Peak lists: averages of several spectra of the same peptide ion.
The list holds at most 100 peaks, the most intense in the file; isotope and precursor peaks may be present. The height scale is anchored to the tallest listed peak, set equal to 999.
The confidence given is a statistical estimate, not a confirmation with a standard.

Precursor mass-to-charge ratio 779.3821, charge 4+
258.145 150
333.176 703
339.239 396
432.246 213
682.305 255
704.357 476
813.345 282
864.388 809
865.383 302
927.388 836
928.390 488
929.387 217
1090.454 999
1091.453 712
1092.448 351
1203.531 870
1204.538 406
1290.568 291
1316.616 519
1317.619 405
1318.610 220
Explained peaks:
333.176: y3
432.246: y4
704.357: y7
864.388: y8
1290.568: y12
682.305: b6
813.345: b7
927.388: b8
1090.454: b9
1203.531: b10
1316.616: b11
258.145: y2-H2O
339.239: internal-PLK
865.383: y8 M+1
928.390: b8 M+1
929.387: b8 M+2
1091.453: b9 M+1
1092.448: b9 M+2
1204.538: b10 M+1
1317.619: b11 M+1
1318.610: b11 M+2
Putative peptide: KGMFSMMNYLLPLKGIASMHC(cam)SANVGEK
Reliability: 0.90
Also possible: nothing close
Mods: carbamidomethylation on C21
Monoisotopic mass: 3113.4993 Da
Intensity explained: 100%
Bonds covered: 11 of 27
Protein: Phosphoenolpyruvate carboxykinase (ATP) (pckA, P22259)
Organism: Escherichia coli
Stretches of unproven order: K1-M6, P12-I16, A17-H20, S22-N24, G26-K28

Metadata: Source organism: Escherichia coli. The peptide ions were fragmented by HCD.